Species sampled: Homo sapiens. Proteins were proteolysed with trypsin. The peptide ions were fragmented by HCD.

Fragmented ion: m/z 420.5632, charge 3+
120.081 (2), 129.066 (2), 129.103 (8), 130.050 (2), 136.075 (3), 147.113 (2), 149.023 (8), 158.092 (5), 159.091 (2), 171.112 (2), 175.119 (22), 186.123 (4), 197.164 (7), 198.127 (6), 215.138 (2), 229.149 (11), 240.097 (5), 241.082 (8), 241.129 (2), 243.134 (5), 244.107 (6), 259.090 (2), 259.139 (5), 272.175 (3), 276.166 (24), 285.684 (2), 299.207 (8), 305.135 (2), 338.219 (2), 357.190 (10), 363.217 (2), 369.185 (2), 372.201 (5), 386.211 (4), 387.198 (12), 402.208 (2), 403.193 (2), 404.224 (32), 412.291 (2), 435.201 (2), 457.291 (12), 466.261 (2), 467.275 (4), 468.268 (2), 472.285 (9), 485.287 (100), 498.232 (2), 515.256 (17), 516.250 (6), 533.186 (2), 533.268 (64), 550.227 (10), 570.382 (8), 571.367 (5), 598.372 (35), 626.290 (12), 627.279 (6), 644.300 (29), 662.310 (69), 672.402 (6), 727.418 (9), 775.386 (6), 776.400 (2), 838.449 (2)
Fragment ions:
158.092 → y1-17
159.091 → imm. W
175.119 → y1
186.123 → b2
215.138 → internal-LE-28
241.082 → internal-EE-18
243.134 → internal-LE
244.107 → internal-GW
259.090 → internal-EE
259.139 → y2-17
276.166 → y2
357.190 → internal-GWL
372.201 → b3
386.211 → y3-18
387.198 → y3-17
404.224 → y3
457.291 → a4
467.275 → b4-18
485.287 → b4
515.256 → y4-18
533.268 → y4
598.372 → b5
644.300 → y5-18
662.310 → y5
727.418 → b6
775.386 → y6
838.449 → b7-18
Ranking:
* KGWLLEEQTR | 0.99
Modifications: none | Molecular formula: C56H90N16O17 | Calculated mass: 1258.6670 Da | Error: +0.6 ppm | Bonds covered: 8 of 9 | Precursor neutral mass: 1258.668 Da | Order not fixed by the main ion series: K1-G2